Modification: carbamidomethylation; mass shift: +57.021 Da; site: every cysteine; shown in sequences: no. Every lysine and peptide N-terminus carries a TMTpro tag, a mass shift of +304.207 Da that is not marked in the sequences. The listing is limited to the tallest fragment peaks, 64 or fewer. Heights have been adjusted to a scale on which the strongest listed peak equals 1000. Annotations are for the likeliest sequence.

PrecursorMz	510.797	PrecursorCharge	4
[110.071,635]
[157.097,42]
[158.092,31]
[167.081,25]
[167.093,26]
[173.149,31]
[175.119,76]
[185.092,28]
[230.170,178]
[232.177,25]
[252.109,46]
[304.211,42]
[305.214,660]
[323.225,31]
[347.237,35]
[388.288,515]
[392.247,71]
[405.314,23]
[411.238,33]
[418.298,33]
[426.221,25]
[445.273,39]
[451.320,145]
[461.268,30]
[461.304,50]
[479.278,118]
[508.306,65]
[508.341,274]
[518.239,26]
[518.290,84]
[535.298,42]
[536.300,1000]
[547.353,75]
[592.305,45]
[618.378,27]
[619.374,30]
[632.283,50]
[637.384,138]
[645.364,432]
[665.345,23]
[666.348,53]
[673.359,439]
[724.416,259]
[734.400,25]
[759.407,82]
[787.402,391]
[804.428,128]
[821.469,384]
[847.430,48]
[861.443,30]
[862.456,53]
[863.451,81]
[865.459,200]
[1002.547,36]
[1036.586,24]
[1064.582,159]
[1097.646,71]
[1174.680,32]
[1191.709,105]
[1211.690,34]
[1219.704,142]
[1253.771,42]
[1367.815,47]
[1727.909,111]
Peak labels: y1 +K 451.320, y2 +G 508.341, y3 +E 637.384, y4 +S 724.416, y5 +P 821.469, y5++ 411.238, y6 +K 1253.771, y7 +N 1367.815, b1 +S 392.247, b2 +S 479.278, b3 +G 536.300, b4 +H 673.359, b5 +N 787.402, b6 +K 1219.704, y3-H2O 619.374, y6-H2O++ 618.378, b2-H2O 461.268, b3-H2O 518.290, a3 508.306, a4 645.364, a5 759.407, a6 1191.709, PS-CO internal 157.097, PS-H2O internal 167.081, PS internal 185.092, HN internal 252.109, NK internal 547.353, immonium H 110.071, whole tag 305.214
Plausible peptides:
#1 SSGHNKPSEGK (99%)
Calculated mass: 2039.1581 Da | Bond coverage: 10 of 10 | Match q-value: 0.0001 | Neutral mass: 2039.159 Da

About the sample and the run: This sample is of Mus musculus origin. Conditions of this sample: material: chondrocytes; extract: total protein (unenriched); fraction: 08. Digestion protease: trypsin. Acquisition instrument: Orbitrap Fusion Lumos.